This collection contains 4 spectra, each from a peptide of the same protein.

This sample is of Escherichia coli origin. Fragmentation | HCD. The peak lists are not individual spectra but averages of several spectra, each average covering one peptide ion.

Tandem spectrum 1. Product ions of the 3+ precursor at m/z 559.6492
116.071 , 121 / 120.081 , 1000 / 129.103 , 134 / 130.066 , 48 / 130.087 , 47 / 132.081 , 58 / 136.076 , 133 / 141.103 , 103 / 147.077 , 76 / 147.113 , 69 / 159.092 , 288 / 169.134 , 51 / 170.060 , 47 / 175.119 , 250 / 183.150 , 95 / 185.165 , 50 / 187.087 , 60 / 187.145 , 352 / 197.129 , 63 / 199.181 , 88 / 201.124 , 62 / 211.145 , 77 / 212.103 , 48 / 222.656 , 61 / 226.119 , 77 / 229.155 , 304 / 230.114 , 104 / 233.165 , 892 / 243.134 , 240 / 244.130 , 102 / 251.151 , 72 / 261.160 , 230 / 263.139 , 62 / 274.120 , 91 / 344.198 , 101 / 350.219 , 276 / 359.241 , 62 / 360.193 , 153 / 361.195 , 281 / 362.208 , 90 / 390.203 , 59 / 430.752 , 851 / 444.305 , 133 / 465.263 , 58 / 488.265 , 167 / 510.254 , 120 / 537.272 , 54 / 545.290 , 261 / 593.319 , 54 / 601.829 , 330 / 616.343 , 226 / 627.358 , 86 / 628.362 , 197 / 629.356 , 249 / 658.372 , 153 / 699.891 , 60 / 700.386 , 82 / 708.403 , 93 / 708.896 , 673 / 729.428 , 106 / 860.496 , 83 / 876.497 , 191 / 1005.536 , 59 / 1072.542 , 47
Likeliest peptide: FITIINN[Deamidated]TLSDIRR (high)
Ion assignments:
116.071 , 121 unknown / 120.081 , 1000 immonium F / 129.103 , 134 unknown / 130.066 , 48 unknown / 130.087 , 47 unknown / 132.081 , 58 unknown / 136.076 , 133 unknown / 141.103 , 103 unknown / 147.077 , 76 unknown / 147.113 , 69 unknown / 159.092 , 288 unknown / 169.134 , 51 unknown / 170.060 , 47 unknown / 175.119 , 250 y1 / 183.150 , 95 unknown / 185.165 , 50 unknown / 187.087 , 60 unknown / 187.145 , 352 unknown / 197.129 , 63 unknown / 199.181 , 88 unknown / 201.124 , 62 internal LS / 211.145 , 77 unknown / 212.103 , 48 unknown / 222.656 , 61 y3 2+ / 226.119 , 77 unknown / 229.155 , 304 unknown / 230.114 , 104 unknown / 233.165 , 892 a2 / 243.134 , 240 unknown / 244.130 , 102 unknown / 251.151 , 72 unknown / 261.160 , 230 b2 / 263.139 , 62 unknown / 274.120 , 91 unknown / 344.198 , 101 b3-H2O / 350.219 , 276 unknown / 359.241 , 62 unknown / 360.193 , 153 unknown / 361.195 , 281 unknown / 362.208 , 90 b3 / 390.203 , 59 unknown / 430.752 , 851 y7 2+ / 444.305 , 133 y3 / 465.263 , 58 unknown / 488.265 , 167 y8 2+ / 510.254 , 120 unknown / 537.272 , 54 unknown / 545.290 , 261 y9 2+ / 593.319 , 54 y10-NH3 2+ / 601.829 , 330 y10 2+ / 616.343 , 226 unknown / 627.358 , 86 unknown / 628.362 , 197 unknown / 629.356 , 249 unknown / 658.372 , 153 y11 2+ / 699.891 , 60 y12-H2O 2+ / 700.386 , 82 y12-NH3 2+ / 708.403 , 93 unknown / 708.896 , 673 y12 2+ / 729.428 , 106 unknown / 860.496 , 83 y7 / 876.497 , 191 unknown / 1005.536 , 59 unknown / 1072.542 , 47 y9-NH3

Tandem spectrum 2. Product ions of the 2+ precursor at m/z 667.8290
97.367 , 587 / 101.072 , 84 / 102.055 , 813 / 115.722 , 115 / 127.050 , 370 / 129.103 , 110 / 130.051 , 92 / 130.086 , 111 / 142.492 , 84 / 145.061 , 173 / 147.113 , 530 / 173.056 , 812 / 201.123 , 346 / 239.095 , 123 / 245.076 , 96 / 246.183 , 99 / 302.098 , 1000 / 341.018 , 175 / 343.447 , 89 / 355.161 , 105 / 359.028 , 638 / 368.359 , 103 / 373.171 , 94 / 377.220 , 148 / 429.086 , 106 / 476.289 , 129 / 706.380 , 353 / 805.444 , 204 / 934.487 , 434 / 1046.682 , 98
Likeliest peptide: GDEVEVTEVMVK (high)
Ion assignments:
97.367 , 587 unknown / 101.072 , 84 unknown / 102.055 , 813 immonium E / 115.722 , 115 unknown / 127.050 , 370 unknown / 129.103 , 110 y1-H2O / 130.051 , 92 unknown / 130.086 , 111 y1-NH3 / 142.492 , 84 unknown / 145.061 , 173 a2 / 147.113 , 530 y1 / 173.056 , 812 b2 / 201.123 , 346 internal VT / 239.095 , 123 unknown / 245.076 , 96 internal DE / 246.183 , 99 y2 / 302.098 , 1000 b3 / 341.018 , 175 unknown / 343.447 , 89 unknown / 355.161 , 105 unknown / 359.028 , 638 unknown / 368.359 , 103 unknown / 373.171 , 94 unknown / 377.220 , 148 y3 / 429.086 , 106 unknown / 476.289 , 129 y4 / 706.380 , 353 y6 / 805.444 , 204 y7 / 934.487 , 434 y8 / 1046.682 , 98 unknown

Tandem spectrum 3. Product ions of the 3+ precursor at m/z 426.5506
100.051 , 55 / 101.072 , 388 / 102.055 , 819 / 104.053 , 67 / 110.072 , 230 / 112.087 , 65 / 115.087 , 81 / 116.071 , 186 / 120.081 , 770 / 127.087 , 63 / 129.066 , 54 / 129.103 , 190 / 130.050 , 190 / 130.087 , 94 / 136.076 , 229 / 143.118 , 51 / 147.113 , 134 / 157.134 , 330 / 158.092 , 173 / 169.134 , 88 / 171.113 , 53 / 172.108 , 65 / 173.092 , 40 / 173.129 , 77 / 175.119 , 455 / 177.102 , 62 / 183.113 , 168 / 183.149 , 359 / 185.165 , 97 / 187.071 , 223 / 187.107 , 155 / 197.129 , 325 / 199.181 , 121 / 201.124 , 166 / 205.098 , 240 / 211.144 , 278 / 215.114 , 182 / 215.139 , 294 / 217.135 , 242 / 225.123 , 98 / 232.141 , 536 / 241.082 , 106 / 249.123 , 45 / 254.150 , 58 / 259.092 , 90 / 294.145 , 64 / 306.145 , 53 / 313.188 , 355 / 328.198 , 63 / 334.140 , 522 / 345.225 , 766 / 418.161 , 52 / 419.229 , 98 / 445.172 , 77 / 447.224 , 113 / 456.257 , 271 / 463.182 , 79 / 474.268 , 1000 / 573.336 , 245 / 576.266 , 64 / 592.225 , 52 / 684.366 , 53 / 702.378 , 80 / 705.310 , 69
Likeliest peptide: FGEIEEVELGR (high)
Ion assignments:
100.051 , 55 unknown / 101.072 , 388 unknown / 102.055 , 819 immonium E / 104.053 , 67 unknown / 110.072 , 230 unknown / 112.087 , 65 immonium R-NH3 / 115.087 , 81 unknown / 116.071 , 186 unknown / 120.081 , 770 immonium F / 127.087 , 63 unknown / 129.066 , 54 unknown / 129.103 , 190 unknown / 130.050 , 190 unknown / 130.087 , 94 unknown / 136.076 , 229 unknown / 143.118 , 51 internal LG-CO / 147.113 , 134 unknown / 157.134 , 330 unknown / 158.092 , 173 y1-NH3 / 169.134 , 88 unknown / 171.113 , 53 internal LG / 172.108 , 65 unknown / 173.092 , 40 unknown / 173.129 , 77 unknown / 175.119 , 455 y1 / 177.102 , 62 a2 / 183.113 , 168 unknown / 183.149 , 359 unknown / 185.165 , 97 unknown / 187.071 , 223 internal GE / 187.107 , 155 unknown / 197.129 , 325 unknown / 199.181 , 121 unknown / 201.124 , 166 unknown / 205.098 , 240 b2 / 211.144 , 278 unknown / 215.114 , 182 y2-NH3 / 215.139 , 294 unknown / 217.135 , 242 unknown / 225.123 , 98 unknown / 232.141 , 536 y2 / 241.082 , 106 internal EE-H2O / 249.123 , 45 unknown / 254.150 , 58 unknown / 259.092 , 90 internal EE / 294.145 , 64 unknown / 306.145 , 53 a3 / 313.188 , 355 unknown / 328.198 , 63 y3-NH3 / 334.140 , 522 b3 / 345.225 , 766 y3 / 418.161 , 52 unknown / 419.229 , 98 a4 / 445.172 , 77 unknown / 447.224 , 113 b4 / 456.257 , 271 y4-H2O / 463.182 , 79 unknown / 474.268 , 1000 y4 / 573.336 , 245 y5 / 576.266 , 64 b5 / 592.225 , 52 unknown / 684.366 , 53 y6-H2O / 702.378 , 80 y6 / 705.310 , 69 b6

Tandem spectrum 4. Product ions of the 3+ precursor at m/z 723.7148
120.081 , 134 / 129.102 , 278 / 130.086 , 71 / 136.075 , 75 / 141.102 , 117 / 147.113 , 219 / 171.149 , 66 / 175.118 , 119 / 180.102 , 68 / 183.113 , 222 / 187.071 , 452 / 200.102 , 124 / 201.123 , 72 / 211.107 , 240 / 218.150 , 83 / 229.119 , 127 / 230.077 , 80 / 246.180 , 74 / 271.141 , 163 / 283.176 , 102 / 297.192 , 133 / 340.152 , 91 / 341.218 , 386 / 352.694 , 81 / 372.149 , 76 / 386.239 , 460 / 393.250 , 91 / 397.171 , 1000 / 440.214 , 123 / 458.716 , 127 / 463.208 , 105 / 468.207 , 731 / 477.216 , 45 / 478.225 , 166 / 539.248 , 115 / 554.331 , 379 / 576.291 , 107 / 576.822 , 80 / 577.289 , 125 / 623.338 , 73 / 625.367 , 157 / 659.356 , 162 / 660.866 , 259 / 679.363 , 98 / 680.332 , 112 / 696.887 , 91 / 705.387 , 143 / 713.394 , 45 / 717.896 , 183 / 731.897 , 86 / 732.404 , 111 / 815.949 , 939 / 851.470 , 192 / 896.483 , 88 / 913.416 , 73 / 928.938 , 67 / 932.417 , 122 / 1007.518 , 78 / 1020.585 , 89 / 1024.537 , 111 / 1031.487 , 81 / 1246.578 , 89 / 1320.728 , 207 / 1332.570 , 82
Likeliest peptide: E[Glu->pyro-Glu]VEGAAPAAAPAKQEAAAPAPAAK (high)
Ion assignments:
120.081 , 134 unknown / 129.102 , 278 y1-H2O / 130.086 , 71 y1-NH3 / 136.075 , 75 unknown / 141.102 , 117 unknown / 147.113 , 219 y1 / 171.149 , 66 unknown / 175.118 , 119 unknown / 180.102 , 68 unknown / 183.113 , 222 a2 / 187.071 , 452 internal EG / 200.102 , 124 internal GAA / 201.123 , 72 y2-NH3 / 211.107 , 240 b2 / 218.150 , 83 y2 / 229.119 , 127 internal VE / 230.077 , 80 unknown / 246.180 , 74 unknown / 271.141 , 163 unknown / 283.176 , 102 unknown / 297.192 , 133 internal PAK / 340.152 , 91 b3 / 341.218 , 386 unknown / 352.694 , 81 unknown / 372.149 , 76 unknown / 386.239 , 460 y4 / 393.250 , 91 unknown / 397.171 , 1000 b4 / 440.214 , 123 a5 / 458.716 , 127 unknown / 463.208 , 105 unknown / 468.207 , 731 b5 / 477.216 , 45 unknown / 478.225 , 166 unknown / 539.248 , 115 b6 / 554.331 , 379 y6 / 576.291 , 107 unknown / 576.822 , 80 y12 2+ / 577.289 , 125 unknown / 623.338 , 73 unknown / 625.367 , 157 y7 / 659.356 , 162 unknown / 660.866 , 259 y14 2+ / 679.363 , 98 unknown / 680.332 , 112 unknown / 696.887 , 91 unknown / 705.387 , 143 unknown / 713.394 , 45 unknown / 717.896 , 183 unknown / 731.897 , 86 y16 2+ / 732.404 , 111 y16 2+ isotope / 815.949 , 939 y18 2+ / 851.470 , 192 y19 2+ / 896.483 , 88 y10 / 913.416 , 73 unknown / 928.938 , 67 unknown / 932.417 , 122 unknown / 1007.518 , 78 y11-NH3 / 1020.585 , 89 unknown / 1024.537 , 111 y11 / 1031.487 , 81 unknown / 1246.578 , 89 unknown / 1320.728 , 207 y14 / 1332.570 , 82 unknown

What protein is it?
Dihydrolipoyllysine-residue acetyltransferase component of pyruvate dehydrogenase complex (aceF, P06959).

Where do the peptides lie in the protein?
GDEVEVTEVMVK (216-227), EVEGAAPAAAPAKQEAAAPAPAAK (279-302), FGEIEEVELGR (397-407), FITIINNTLSDIRR (614-627).

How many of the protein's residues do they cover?
A total of 61 of 630 residues (10%).